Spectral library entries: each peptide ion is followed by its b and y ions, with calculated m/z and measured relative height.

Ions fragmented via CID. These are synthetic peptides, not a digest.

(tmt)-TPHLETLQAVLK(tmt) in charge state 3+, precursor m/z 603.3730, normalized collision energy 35
283.168 2 b3^2
331.218 1 b1
339.710 2 b4^2
376.276 37 y1
404.232 7 b5^2
454.756 13 b6^2
489.360 60 y2
511.298 7 b7^2
565.330 4 b3
575.327 42 b8^2
588.428 30 y3
610.845 92 b9^2
659.465 25 y4
660.380 100 b10^2
678.414 3 b4
716.922 43 b11^2
787.524 15 y5
807.456 3 b5
900.608 2 y6
908.504 2 b6
1001.656 1 y7
1021.588 4 b7

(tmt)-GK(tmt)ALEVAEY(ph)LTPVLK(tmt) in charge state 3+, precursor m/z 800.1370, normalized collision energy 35
343.244 2 y4^2
358.247 2 b3^2
376.276 25 y1
393.768 2 y5^2
414.789 4 b4^2
479.310 18 b5^2
489.360 14 y2
528.845 23 b6^2
564.363 24 b7^2
571.825 2 y7^2
588.428 4 y3
628.884 23 b8^2
636.346 2 y8^2
644.450 3 b2
671.865 4 y9^2
685.481 100 y4
715.487 6 b3
721.399 3 y10^2
750.399 59 b9^2
786.529 28 y5
806.941 21 b10^2
828.571 3 b4
842.462 2 y12^2
857.465 44 b11^2
899.613 9 y6
905.991 2 b12^2
955.526 7 b13^2
957.613 5 b5
1012.068 7 b14^2
1056.682 6 b6
1127.719 6 b7
1142.642 4 y7
1256.761 1 b8
1271.685 1 y8
1342.722 4 y9
1441.791 2 y10

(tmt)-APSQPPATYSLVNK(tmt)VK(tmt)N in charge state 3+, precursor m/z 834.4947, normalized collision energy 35
301.207 21 b1
473.826 8 y4^2
485.292 5 b3
490.319 14 y2
530.848 5 y5^2
580.382 6 y6^2
589.387 10 y3
613.351 47 b4
636.924 6 y7^2
680.440 6 y8^2
710.403 12 b5
761.971 16 y9^2
807.456 14 b6
812.495 72 y10^2
848.014 6 y11^2
878.493 10 b7
896.540 12 y12^2
945.067 79 y13^2
946.645 20 y4
957.048 31 b14^2
979.541 7 b8
1006.583 33 b15^2
1009.096 5 y14^2
1052.612 8 y15^2
1060.688 17 y5
1101.138 100 y16^2
1142.604 12 b9
1159.756 8 y6
1229.636 3 b10
1272.840 2 y7
1342.720 6 b11
1359.872 2 y8
1441.789 2 b12
1522.936 2 y9

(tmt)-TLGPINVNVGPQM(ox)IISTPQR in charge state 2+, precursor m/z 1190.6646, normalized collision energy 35
400.230 17 y3
444.302 17 b2
501.323 33 b3
588.310 33 y5
701.394 17 y6
711.460 33 b5
825.503 50 b6
924.572 50 b7
1038.615 50 b8
1137.683 100 b9
1243.646 67 y11
1456.758 50 y13
1669.869 17 y15
1880.051 17 b16
1937.027 17 y18

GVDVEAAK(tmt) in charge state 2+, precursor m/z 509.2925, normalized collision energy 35
157.097 1 b2
272.124 5 b3
324.200 1 y4^2
371.193 8 b4
373.734 3 y5^2
376.276 33 y1
431.248 17 y6^2
447.313 27 y2
480.782 8 y7^2
500.235 100 b5
518.350 21 y3
571.272 14 b6
642.309 22 b7
647.393 13 y4
746.461 3 y5
861.488 6 y6

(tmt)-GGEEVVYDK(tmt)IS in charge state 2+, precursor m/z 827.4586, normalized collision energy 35
287.192 2 b1
344.213 3 b2
473.256 13 b3
576.392 68 y3
602.298 24 b4
691.419 9 y4
701.367 26 b5
718.395 84 b9^2
774.937 100 b10^2
800.435 25 b6
854.482 20 y5
953.551 18 y6
963.498 11 b7
1052.619 12 y7
1078.525 89 b8
1181.661 12 y8
1310.704 1 y9
1367.726 3 y10

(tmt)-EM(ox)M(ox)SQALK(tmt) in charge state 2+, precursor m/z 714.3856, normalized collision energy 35
359.213 40 b1
376.276 100 y1
489.360 20 y2
506.248 10 b2
560.397 40 y3
653.284 10 b3
688.456 20 y4
740.316 10 b4
775.488 20 y5
922.523 10 y6
939.411 10 b6
1052.495 50 b7
1069.558 20 y7

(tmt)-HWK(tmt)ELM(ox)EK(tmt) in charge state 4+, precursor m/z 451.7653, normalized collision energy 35
277.158 5 b2^2
304.194 11 b3^3
326.681 11 y3^2
347.208 67 b4^3
367.229 14 b1
376.276 35 y1
383.223 7 y4^2
384.903 74 b5^3
433.914 100 b6^3
455.787 11 b3^2
476.928 21 b7^3
479.944 5 y7^3
505.318 56 y2
520.308 58 b4^2
553.308 2 b2
576.850 47 b5^2
626.373 4 y6^2
650.368 5 b6^2
652.354 21 y3

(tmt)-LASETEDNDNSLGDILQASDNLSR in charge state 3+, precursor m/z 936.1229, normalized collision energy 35
262.151 1 y2
343.254 12 b1
346.172 2 y6^2
375.235 7 y3
414.291 12 b2
445.720 4 y8^2
489.278 21 y4
501.323 7 b3
502.262 3 y9^2
558.804 5 y10^2
604.305 51 y5
630.366 25 b4
644.828 8 y12^2
691.337 83 y6
701.370 5 y13^2
731.414 22 b5
744.886 22 y14^2
762.374 100 y7
801.908 13 y15^2
859.421 16 y16^2
860.456 35 b6
890.433 96 y8
973.956 11 y18^2
975.483 18 b7
1003.517 77 y9
1038.477 7 y19^2
1089.001 11 y20^2
1089.526 15 b8
1116.601 20 y10
1153.523 5 y21^2
1197.039 9 y22^2
1204.553 15 b9
1231.628 19 y11
1232.557 11 y23^2
1288.649 44 y12
1318.596 26 b10
1401.733 8 y13
1405.628 13 b11
1488.765 3 y14
1518.712 16 b12
1575.734 3 b13
1690.760 9 b14
1717.835 3 y16
1803.845 8 b15
1916.929 7 b16